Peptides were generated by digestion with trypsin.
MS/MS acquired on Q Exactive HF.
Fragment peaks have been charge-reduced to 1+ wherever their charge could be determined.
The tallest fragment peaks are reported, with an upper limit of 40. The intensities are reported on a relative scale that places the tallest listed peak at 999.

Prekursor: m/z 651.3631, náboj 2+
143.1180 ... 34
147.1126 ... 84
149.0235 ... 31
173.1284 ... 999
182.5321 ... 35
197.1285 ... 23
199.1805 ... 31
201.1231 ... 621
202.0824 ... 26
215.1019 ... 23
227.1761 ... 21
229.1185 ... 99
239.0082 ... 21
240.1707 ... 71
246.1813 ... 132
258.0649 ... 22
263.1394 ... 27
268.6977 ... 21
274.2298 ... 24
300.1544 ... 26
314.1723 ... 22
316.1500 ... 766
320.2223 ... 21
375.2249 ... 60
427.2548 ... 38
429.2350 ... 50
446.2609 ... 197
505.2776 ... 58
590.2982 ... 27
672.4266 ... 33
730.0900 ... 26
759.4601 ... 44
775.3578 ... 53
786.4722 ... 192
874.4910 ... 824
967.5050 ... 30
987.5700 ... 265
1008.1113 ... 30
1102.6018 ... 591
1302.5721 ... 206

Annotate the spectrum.
y1 +K 147.1126, y2 +V 246.1813, y3 +E 375.2249, y4 +A 446.2609, y6 +II 672.4266, y7 +S 759.4601, y8 +D 874.4910, y9 +L 987.5700, b2 +SL 201.1231, y4-17 429.2350, a2 173.1284, int(II-28) 199.1805, int(II) 227.1761, int(LD) 229.1185, int(AEV) 300.1544, int(IAE) 314.1723, int(LDS) 316.1500, int(IIAE) 427.2548

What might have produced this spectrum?
SLNLDSIIAEVK (probable, 90%)

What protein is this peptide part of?
Keratin 90 (Krt90, E9Q1Z0), residues 305 to 316.

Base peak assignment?
m/z 173.1284 corresponds to a2, i.e. the first 2 residues (SL), charge 1+, minus CO.

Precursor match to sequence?
The mass error is -9.4 ppm, as the calculated m/z is 651.3692.

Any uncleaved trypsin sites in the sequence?
The peptide contains none.